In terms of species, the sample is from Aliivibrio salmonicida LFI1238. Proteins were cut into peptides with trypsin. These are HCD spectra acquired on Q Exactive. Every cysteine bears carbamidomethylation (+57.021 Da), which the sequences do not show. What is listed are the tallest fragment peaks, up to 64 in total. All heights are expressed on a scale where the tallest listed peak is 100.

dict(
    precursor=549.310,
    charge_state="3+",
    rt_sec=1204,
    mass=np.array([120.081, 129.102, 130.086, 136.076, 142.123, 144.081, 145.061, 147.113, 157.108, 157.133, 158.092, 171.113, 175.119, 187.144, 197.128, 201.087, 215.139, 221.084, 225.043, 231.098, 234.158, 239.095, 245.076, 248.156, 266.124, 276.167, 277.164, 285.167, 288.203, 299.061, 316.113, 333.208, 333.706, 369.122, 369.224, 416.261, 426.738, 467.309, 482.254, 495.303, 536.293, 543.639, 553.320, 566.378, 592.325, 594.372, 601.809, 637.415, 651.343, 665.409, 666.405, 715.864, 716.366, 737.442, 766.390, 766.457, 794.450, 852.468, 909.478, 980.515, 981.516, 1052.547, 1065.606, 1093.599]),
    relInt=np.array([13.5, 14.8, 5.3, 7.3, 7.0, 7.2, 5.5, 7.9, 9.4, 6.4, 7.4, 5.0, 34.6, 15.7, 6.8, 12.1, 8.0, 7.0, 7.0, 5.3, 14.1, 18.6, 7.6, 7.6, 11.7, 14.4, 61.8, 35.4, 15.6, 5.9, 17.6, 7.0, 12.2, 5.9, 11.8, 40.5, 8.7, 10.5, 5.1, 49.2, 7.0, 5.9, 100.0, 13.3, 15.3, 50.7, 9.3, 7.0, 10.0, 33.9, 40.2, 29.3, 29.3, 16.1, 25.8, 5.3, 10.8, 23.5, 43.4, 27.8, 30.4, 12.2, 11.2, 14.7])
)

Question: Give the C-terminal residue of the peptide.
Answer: Residue: arginine (R).

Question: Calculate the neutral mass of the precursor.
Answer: A neutral mass of 1644.908 Da follows from (m/z − 1.00728) × 3.

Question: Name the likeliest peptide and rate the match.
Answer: RQPLVAEDAIHQIR
Chance of being right: 99%
Alternative assignments: none

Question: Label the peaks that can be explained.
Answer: y1-H2O at 157.108 | y1-NH3 at 158.092 | internal-VA at 171.113 | y1 at 175.119 | internal-AE at 201.087 | internal-ED at 245.076 | b4^2 at 248.156 | internal-HQ at 266.124 | y4^2 at 277.164 | b2 at 285.167 | y2 at 288.203 | internal-AED at 316.113 | b6^2 at 333.208 | y5^2 at 333.706 | y6^2 at 369.224 | y3 at 416.261 | y7^2 at 426.738 | a4 at 467.309 | b4 at 495.303 | y4-NH3 at 536.293 | prec-NH3^3 at 543.639 | y4 at 553.320 | a5 at 566.378 | b5 at 594.372 | a6 at 637.415 | b6 at 665.409 | y5 at 666.405 | y6 at 737.442 | a7 at 766.457 | b7 at 794.450 | y7 at 852.468 | b8 at 909.478 | b9 at 980.515 | y8 at 981.516 | y9 at 1052.547 | a10 at 1065.606 | b10 at 1093.599

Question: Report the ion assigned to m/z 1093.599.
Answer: It is b10 at m/z 1093.599: the first 10 residues (RQPLVAEDAI), charge 1+.

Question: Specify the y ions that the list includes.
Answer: y1, y2, y3, y4, y5, y6, y7, y8 and y9.